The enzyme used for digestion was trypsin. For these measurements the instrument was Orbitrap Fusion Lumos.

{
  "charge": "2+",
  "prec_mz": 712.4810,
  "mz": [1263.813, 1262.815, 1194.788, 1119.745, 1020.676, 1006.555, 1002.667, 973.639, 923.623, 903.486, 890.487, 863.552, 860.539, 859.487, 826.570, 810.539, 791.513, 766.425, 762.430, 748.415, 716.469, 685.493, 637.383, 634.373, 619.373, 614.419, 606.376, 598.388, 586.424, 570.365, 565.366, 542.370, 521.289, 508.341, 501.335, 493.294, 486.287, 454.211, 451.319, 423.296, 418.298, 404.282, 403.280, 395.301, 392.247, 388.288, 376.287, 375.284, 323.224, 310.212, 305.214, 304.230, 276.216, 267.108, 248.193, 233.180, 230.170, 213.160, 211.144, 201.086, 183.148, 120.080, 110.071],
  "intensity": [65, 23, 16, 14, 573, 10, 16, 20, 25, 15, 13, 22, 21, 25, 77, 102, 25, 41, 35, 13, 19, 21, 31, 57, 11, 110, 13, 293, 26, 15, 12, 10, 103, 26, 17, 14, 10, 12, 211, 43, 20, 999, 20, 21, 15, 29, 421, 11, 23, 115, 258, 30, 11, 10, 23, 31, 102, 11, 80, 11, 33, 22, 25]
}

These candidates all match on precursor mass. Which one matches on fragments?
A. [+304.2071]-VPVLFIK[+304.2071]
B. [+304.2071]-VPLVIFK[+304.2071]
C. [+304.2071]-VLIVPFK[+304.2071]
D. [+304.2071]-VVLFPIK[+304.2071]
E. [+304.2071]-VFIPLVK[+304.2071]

[+304.2071]-VPLVIFK[+304.2071], listed as B. Matched b and y ions per candidate: 6 for A, 10 for B, 6 for C, 4 for D and 4 for E.

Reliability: probable
Matched peaks:
* 120.080 = F immonium
* 183.148 = int. PL-CO
* 211.144 = int. PL
* 213.160 = int. LV
* 305.214 = cleaved tag
* 310.212 = int. PLV
* 376.287 = a1
* 404.282 = b1
* 423.296 = int. PLVI
* 451.319 = y1
* 501.335 = b2
* 570.365 = int. PLVIF
* 586.424 = a3
* 598.388 = y2
* 614.419 = b3
* 810.539 = y4
* 826.570 = b5
* 923.623 = y5
* 973.639 = b6
* 1020.676 = y6